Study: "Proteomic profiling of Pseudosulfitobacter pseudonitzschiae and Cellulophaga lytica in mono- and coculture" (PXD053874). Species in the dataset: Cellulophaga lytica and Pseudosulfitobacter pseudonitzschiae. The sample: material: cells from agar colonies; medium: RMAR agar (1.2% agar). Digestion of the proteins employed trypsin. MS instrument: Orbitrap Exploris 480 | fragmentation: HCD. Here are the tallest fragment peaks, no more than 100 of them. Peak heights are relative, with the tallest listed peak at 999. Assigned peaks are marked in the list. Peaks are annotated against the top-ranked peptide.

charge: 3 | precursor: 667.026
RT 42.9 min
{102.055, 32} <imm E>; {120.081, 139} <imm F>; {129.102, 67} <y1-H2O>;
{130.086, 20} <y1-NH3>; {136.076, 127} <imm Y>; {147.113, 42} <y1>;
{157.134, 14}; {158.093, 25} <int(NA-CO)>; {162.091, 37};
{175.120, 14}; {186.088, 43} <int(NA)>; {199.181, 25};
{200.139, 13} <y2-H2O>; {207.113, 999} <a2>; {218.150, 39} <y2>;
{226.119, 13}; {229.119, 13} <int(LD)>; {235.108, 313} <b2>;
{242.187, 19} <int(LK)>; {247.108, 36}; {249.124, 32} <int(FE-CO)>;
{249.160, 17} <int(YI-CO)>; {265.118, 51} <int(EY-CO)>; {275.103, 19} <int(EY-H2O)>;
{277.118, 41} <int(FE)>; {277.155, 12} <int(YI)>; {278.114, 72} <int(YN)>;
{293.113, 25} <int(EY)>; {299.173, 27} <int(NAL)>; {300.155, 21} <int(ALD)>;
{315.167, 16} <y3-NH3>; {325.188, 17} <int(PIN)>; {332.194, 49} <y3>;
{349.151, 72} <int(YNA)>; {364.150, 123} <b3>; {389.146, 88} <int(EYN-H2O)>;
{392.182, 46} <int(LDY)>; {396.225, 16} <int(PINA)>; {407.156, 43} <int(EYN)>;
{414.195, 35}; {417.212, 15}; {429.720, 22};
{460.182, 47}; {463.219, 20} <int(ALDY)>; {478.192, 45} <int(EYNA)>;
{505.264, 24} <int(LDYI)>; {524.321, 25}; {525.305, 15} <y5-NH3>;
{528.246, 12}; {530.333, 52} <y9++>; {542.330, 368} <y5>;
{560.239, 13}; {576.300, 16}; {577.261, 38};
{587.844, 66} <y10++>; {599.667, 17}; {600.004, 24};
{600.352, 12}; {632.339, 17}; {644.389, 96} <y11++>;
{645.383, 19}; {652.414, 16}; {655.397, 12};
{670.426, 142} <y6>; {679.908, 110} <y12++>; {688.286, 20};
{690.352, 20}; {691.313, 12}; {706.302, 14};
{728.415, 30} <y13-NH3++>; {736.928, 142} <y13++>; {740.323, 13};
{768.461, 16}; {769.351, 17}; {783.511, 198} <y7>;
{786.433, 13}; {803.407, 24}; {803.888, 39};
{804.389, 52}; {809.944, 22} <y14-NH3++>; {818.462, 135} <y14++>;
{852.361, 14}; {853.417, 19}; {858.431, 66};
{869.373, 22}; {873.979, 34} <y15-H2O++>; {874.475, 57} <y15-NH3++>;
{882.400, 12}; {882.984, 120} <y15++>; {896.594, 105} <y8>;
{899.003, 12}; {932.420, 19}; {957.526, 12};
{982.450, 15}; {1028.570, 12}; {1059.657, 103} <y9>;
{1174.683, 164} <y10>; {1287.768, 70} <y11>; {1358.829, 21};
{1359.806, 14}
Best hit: SFEYNALDYILKPINAK, 99%
Modified residues: none | Formula: C94H143N21O27 | Bond coverage: 14 of 16 | From protein: Two component transcriptional regulator, LytTR family (Celly_2119, F0REG5) | Position in protein: 90-106 | Protein's organism: Cellulophaga lytica | Stretches of unproven order: S1-F2, P13-I14